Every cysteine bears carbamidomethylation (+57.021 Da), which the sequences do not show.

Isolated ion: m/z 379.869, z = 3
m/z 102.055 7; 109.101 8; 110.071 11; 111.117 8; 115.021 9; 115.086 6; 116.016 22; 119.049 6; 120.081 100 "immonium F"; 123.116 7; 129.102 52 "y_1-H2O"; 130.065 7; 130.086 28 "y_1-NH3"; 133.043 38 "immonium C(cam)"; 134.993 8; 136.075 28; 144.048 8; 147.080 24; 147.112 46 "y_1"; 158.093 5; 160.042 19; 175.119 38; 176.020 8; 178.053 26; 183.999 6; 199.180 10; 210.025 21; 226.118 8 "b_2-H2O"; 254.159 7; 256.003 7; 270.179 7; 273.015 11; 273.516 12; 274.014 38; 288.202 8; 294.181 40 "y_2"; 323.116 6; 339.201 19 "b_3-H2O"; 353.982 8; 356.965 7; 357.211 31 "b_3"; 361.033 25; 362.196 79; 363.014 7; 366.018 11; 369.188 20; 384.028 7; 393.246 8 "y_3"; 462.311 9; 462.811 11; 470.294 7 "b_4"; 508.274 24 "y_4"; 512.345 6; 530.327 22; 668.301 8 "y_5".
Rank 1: DKLLCDVFK
Estimated confidence: very high, 99%
Elemental formula: C51H84N12O15S
Theoretical neutral mass: 1136.5900 Da
Bond coverage: 6 of 8
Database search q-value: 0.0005
Protein's organism: Homo sapiens

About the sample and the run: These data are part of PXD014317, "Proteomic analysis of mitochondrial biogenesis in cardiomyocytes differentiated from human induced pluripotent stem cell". Organisms in this study: Homo sapiens and Mus musculus. Isolated mitochondria lysed in 4% SDS Tris buffer; 15 µg protein run on SDS-PAGE, whole lane excised, in-gel trypsin digestion, C18 desalting; LC-MS/MS on Q Exactive. Experimental condition: material: iPSC-derived cardiomyocytes; time: day 105 of differentiation; extract: mitochondria-enriched protein extract. Proteolytic enzyme: trypsin. The measurements were made on Q Exactive.